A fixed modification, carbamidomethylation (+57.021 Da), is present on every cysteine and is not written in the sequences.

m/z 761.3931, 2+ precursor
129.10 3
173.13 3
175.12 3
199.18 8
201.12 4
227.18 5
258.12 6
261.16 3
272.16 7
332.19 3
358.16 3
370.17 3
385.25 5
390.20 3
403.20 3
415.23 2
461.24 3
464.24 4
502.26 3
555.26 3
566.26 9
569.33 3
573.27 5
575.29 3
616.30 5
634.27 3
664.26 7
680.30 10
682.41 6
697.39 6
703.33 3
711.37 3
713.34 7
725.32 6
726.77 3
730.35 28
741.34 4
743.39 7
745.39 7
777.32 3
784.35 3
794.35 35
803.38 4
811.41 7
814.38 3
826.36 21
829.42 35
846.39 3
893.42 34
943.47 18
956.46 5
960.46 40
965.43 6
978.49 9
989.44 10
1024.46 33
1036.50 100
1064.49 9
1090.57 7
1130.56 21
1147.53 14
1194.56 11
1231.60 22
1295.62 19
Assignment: LLTGLMVNNSM(+15.99)AGGK (0.99)
Explained intensity: 48%
Order not shown by the fragments: S10-M11, G13-K15
Labelled peaks: 960.46 -> y10-CH4SO; 829.42 -> y9-CH4SO; 794.35 -> y8; 893.42 -> y9; 1024.46 -> y10; 730.35 -> y8-CH4SO; 1130.56 -> y12-CH4SO; 1295.62 -> y13; 1194.56 -> y12; 680.30 -> y7; 566.26 -> y6; 199.18 -> a2; 272.16 -> int LTG; 385.25 -> b4; 227.18 -> b2; 616.30 -> y7-CH4SO; 332.19 -> y4; 502.26 -> y6-CH4SO; 129.10 -> y1-H2O; 261.16 -> y3; 403.20 -> int TGLM; 777.32 -> y8-NH3; 415.23 -> y5-CH4SO

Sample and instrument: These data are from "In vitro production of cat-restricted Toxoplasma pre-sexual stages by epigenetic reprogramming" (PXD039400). Organisms in this study: Homo sapiens and Toxoplasma gondii RH. The study tests whether the transcription factors AP2XII-1 and AP2XI-2 repress merozoite genes in Toxoplasma tachyzoites. Human fibroblasts were infected with an RH strain in which both factors carry auxin-inducible degrons. The cells were treated with indole-3-acetic acid for 24, 32 or 48 h or mock-treated, and whole-proteome changes were measured in three biological replicates per condition. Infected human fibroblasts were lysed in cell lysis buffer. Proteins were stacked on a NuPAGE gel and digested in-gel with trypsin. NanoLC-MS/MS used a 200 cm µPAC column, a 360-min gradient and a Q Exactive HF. Conditions of this sample: strain: RH AP2XII-1 mAID / AP2XI-2 mAID; material: infected human foreskin fibroblast cells; genotype: AP2XII-1 and AP2XI-2 conditional double knockdown (auxin-inducible degron); treatment: indole-3-acetic acid (AP2 depletion); time: 48 h; medium: DMEM with 10% fetal bovine serum. Proteolysis was carried out with trypsin. The experiment used Q Exactive HF as its mass spectrometer.